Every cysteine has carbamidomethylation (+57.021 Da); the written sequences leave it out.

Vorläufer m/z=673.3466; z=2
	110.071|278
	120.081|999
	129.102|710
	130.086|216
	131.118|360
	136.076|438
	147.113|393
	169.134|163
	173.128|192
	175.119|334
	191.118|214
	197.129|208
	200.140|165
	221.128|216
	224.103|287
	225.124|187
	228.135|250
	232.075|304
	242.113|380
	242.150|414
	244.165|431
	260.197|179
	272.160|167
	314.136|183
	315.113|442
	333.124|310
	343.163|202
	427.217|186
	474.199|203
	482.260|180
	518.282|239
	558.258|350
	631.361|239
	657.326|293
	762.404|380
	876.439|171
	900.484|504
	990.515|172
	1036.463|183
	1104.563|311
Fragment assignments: 147.113 = y1, 244.165 = y2, 900.484 = y8, 232.075 = b2, 333.124 = b3, 129.102 = y1-H2O, 130.086 = y1-NH3, 315.113 = b3-H2O, 314.136 = internal PDT, 427.217 = internal TLPD, 558.258 = internal PDTIM, 657.326 = internal PDTIMV
Possible peptides:
  ACTLPDTIMVPK, probability 90%
Formula: C58H100N14O18S2
Calculated monoisotopic mass: 1344.6781 Da
Precursor mass error: +0.4 ppm
Matched intensity: 36%
Cleavages seen: 5 of 11
Stretches of unproven order: A1-C2, P5-V10

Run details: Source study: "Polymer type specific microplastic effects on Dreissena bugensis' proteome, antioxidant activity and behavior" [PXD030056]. The biological material was derived from Dreissena rostriformis bugensis. Sample conditions: material: digestive gland. Enzyme: trypsin. Instrument = Q Exactive HF-X.